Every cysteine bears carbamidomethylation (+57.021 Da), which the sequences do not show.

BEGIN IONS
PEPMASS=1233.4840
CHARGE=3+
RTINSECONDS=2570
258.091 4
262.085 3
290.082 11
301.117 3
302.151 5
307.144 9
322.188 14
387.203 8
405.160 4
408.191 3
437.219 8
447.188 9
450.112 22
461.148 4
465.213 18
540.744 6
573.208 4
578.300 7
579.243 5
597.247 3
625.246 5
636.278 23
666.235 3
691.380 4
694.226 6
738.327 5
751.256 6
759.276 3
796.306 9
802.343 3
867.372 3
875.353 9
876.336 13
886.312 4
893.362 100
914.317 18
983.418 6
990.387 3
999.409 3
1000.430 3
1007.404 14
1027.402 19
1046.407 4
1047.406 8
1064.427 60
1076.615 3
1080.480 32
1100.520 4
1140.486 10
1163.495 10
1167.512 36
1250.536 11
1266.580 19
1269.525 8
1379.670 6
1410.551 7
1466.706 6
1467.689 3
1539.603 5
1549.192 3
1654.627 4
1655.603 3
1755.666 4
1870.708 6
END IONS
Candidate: CECPFGYILEGNECVDTDECSVGNPCGNGTCK
Estimated confidence: near certain
Modified residues: only the fixed ones
Chemical formula: C147H224N42O58S6
Calculated monoisotopic mass: 3697.4194 Da
Error: +2.9 ppm
Intensity explained: 69%
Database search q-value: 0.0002
Order not fixed by the main ion series: C1-E2, P4-G6, G11-V15, G27-N28, C31-K32
Fragment ions: internal CP (258.091) | a(2) (262.085) | b(2) (290.082) | internal EGN (301.117) | internal PFG (302.151) | y(2) (307.144) | internal CPF (405.160) | y(3) (408.191) | y(8)++ (447.188) | b(3) (450.112) | internal GNEC (461.148) | y(4) (465.213) | internal PFGYI (578.300) | y(6) (636.278) | internal PFGYIL (691.380) | b(6) (751.256) | y(7) (796.306) | y(8)-H2O (875.353) | y(8)-NH3 (876.336) | y(8) (893.362) | b(7) (914.317) | y(9)-NH3 (990.387) | a(8) (999.409) | y(9) (1007.404) | b(8) (1027.402) | y(10)-H2O (1046.407) | y(10)-NH3 (1047.406) | y(10) (1064.427) | b(9) (1140.486) | y(11) (1163.495) | y(12) (1250.536) | b(10) (1269.525) | y(13) (1410.551) | y(14) (1539.603) | y(15) (1654.627) | y(16) (1755.666) | y(17) (1870.708)

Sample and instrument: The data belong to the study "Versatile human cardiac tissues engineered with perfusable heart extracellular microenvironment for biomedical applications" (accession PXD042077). The sample is from Sus scrofa domesticus. Enzymatic digestion was performed using trypsin. Mass spectrometer: Q Exactive HF. Fragmentation method: HCD.